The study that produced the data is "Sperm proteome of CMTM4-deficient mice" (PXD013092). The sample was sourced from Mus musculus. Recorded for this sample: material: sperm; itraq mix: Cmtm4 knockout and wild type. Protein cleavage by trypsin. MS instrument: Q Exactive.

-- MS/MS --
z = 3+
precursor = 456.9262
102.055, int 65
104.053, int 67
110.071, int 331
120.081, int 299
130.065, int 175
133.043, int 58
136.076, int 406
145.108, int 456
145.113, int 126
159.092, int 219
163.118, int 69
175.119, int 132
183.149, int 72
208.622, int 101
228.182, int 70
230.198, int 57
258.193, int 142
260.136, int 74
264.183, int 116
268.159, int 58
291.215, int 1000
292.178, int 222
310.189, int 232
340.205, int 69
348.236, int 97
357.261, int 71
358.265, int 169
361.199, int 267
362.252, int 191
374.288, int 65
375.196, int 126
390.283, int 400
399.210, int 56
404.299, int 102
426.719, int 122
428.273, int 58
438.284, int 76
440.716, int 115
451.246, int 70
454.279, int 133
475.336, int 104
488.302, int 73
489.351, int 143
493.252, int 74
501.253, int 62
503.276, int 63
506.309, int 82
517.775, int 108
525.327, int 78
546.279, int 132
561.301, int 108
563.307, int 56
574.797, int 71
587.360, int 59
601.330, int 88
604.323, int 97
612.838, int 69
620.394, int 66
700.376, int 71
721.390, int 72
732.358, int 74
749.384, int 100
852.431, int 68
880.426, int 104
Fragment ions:
y1 +K[iTRAQ4plex] 291.215
y2 +V 390.283
y3 +V 489.351
y4 +M 620.394
b1 +[iTRAQ4plex]-D 260.136
b2^2 +R 208.622
b3 +F 563.307
b4 +W 749.384
b4^2 375.196
b5 +M 880.426
b5^2 440.716
b2-NH3 399.210
b3-NH3 546.279
b4-NH3 732.358
a4 721.390
a5 852.431
immonium M 104.053
immonium F 120.081
immonium W 159.092
cleaved tag 145.108
Call: [iTRAQ4plex]-DRFWMVVK[iTRAQ4plex] (0.99)
Chemical formula: C59[13C]6H101N15[15N]2O13S; Share of listed intensity explained: 43%; Protein: Mitochondrial amidoxime reducing component 2 (Mtarc2, Q922Q1); Order not shown by the fragments: none